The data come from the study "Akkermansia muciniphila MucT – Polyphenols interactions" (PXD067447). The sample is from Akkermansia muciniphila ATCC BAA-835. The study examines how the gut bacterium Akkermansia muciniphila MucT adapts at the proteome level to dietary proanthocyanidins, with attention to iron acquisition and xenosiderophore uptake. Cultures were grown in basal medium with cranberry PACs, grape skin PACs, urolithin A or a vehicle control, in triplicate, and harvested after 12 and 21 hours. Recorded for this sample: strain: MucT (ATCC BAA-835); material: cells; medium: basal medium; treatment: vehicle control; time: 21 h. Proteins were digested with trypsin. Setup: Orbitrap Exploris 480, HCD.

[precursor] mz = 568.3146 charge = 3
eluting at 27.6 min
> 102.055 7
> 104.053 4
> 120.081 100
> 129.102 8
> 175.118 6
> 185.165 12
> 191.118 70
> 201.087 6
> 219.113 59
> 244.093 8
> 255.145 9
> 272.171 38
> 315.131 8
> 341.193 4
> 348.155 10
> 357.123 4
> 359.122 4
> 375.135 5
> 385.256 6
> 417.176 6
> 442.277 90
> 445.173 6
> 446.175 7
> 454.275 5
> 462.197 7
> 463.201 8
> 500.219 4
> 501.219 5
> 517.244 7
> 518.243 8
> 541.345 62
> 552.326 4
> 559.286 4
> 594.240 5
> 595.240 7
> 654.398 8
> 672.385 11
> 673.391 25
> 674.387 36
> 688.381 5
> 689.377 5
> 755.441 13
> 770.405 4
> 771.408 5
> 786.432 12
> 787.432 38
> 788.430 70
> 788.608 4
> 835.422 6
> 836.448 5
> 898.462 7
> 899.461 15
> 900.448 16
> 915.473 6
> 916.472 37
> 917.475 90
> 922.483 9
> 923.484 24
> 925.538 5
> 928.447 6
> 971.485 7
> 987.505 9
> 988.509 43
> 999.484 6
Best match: VKNYAAMGITSIIHGK
Confidence in the match: 0.90
Not ruled out: none close
Modified residues: none | Chemical formula: C76H127N21O21S | Error: -1.0 ppm | Matched intensity: 5% | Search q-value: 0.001 | Organism: Akkermansia muciniphila
Ions assigned: 104.053 -> imm(M), 129.102 -> y1-18, 341.193 -> y3, 454.275 -> y4, 559.286 -> b5-17, 654.398 -> y6, 755.441 -> y7, 770.405 -> b15-17^2, 835.422 -> b8, 925.538 -> y9
Further peaks fit a co-eluting peptide: FAENMVGLPR (2+), giving 175.118 -> y1, 219.113 -> b2, 272.171 -> y2, 348.155 -> b3, 385.256 -> y3, 442.277 -> y4, 462.197 -> b4, 541.345 -> y5, 672.385 -> y6, 786.432 -> y7, 915.473 -> y8